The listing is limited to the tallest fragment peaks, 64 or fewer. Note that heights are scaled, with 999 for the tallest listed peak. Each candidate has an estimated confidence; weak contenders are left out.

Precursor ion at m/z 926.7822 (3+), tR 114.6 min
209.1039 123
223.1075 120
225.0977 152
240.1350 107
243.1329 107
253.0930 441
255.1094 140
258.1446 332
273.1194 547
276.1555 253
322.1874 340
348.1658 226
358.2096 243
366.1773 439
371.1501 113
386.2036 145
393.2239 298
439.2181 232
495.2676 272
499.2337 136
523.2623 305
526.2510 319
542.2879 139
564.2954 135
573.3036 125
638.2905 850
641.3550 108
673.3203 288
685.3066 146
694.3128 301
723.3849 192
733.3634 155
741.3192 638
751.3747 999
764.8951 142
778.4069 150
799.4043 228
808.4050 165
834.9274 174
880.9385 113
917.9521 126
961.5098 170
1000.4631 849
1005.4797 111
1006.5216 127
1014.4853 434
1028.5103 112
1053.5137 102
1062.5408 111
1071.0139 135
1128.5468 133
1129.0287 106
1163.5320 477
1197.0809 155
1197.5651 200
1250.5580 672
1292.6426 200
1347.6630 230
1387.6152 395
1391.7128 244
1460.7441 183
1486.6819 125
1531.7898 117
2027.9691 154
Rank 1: ASNIHDIPLTTEVHSYPTEFSYEK 0.99
Modifications: none
Chemical formula: C125H184N30O42
Calculated mass: 2777.3184 Da
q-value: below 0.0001
Precursor neutral mass: 2777.325 Da
Order not shown by the fragments: A1-N3, P8-L9, T10-E12, P17-E19, E23-K24
Fragment assignments:
209.1039 123 unknown
223.1075 120 unknown
225.0977 152 int. HS
240.1350 107 unknown
243.1329 107 unknown
253.0930 441 int. HD
255.1094 140 b3-H2O
258.1446 332 y2-H2O
273.1194 547 b3
276.1555 253 y2
322.1874 340 unknown
348.1658 226 unknown
358.2096 243 a4
366.1773 439 int. IHD
371.1501 113 unknown
386.2036 145 b4
393.2239 298 unknown
439.2181 232 y3
495.2676 272 a5
499.2337 136 unknown
523.2623 305 b5
526.2510 319 y4
542.2879 139 unknown
564.2954 135 unknown
573.3036 125 b11-H2O(2+)
638.2905 850 b6
641.3550 108 int. PLTTEV
673.3203 288 y5
685.3066 146 y11-H2O(2+)
694.3128 301 y11(2+)
723.3849 192 unknown
733.3634 155 b7-H2O
741.3192 638 unknown
751.3747 999 b7
764.8951 142 b14(2+)
778.4069 150 unknown
799.4043 228 b15-H2O(2+)
808.4050 165 b15(2+)
834.9274 174 unknown
880.9385 113 b16-H2O(2+)
917.9521 126 unknown
961.5098 170 b9
1000.4631 849 y8
1005.4797 111 y17-H2O(2+)
1006.5216 127 unknown
1014.4853 434 y17(2+)
1028.5103 112 unknown
1053.5137 102 b19(2+)
1062.5408 111 unknown
1071.0139 135 unknown
1128.5468 133 y19(2+)
1129.0287 106 unknown
1163.5320 477 y9
1197.0809 155 y20(2+)
1197.5651 200 unknown
1250.5580 672 y10
1292.6426 200 b12
1347.6630 230 unknown
1387.6152 395 y11
1391.7128 244 b13
1460.7441 183 unknown
1486.6819 125 y12
1531.7898 117 unknown
2027.9691 154 y17

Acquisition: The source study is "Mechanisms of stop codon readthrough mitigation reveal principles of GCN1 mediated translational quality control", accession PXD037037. Organisms in this study: Caenorhabditis elegans and Homo sapiens. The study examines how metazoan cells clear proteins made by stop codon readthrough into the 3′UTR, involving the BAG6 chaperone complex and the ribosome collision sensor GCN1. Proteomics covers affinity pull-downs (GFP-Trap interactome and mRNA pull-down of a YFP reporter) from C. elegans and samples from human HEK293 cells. Proteins were proteolysed with trypsin. Instrument: Q Exactive HF, HCD.